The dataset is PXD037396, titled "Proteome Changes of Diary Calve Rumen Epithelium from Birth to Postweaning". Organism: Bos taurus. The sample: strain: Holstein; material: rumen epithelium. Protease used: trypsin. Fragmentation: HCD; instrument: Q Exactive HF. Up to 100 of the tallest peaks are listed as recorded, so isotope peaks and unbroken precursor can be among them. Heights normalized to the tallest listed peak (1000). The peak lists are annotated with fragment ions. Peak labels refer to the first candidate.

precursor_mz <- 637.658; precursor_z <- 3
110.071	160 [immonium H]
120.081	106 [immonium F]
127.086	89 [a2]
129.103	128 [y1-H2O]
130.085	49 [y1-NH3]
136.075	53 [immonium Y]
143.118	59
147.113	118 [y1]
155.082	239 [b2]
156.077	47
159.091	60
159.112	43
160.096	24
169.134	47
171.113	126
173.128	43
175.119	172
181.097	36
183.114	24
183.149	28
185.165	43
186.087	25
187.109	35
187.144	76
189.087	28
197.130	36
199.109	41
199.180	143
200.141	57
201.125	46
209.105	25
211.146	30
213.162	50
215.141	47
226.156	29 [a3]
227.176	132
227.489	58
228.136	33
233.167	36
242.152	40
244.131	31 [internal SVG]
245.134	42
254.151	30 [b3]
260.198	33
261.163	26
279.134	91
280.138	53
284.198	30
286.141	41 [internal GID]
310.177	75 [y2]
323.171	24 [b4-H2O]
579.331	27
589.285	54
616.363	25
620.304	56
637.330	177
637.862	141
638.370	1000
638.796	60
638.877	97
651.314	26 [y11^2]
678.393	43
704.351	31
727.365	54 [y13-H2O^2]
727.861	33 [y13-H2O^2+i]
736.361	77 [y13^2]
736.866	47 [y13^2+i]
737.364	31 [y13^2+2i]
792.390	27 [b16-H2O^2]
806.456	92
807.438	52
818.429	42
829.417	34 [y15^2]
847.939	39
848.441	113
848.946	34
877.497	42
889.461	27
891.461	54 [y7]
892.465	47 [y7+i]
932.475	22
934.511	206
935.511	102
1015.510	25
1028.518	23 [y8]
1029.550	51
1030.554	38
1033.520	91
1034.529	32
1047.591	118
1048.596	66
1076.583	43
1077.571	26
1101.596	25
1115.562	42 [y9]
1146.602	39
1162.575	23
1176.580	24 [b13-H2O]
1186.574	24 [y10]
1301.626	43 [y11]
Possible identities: {"GPVSVGIDASHSSFFLYK": "firm, 99%"}
Mods: none; Formula: C89H131N21O26; Calculated monoisotopic mass: 1909.9574 Da; Share of listed intensity explained: 26%; Protein's organism: Bos taurus; Observed mass: 1909.952 Da; Order not fixed by the main ion series: G1-P2, S4-V5, G6-I7, S12-L16
Another precursor seems to contribute: LLLGAGAVAYGIR, 2+, precursor 637.39. Ions: y1 175.119, b2 227.176, y5 579.331, y6 678.393, y8 806.456, y9 877.497, y10 934.511, y11 1047.591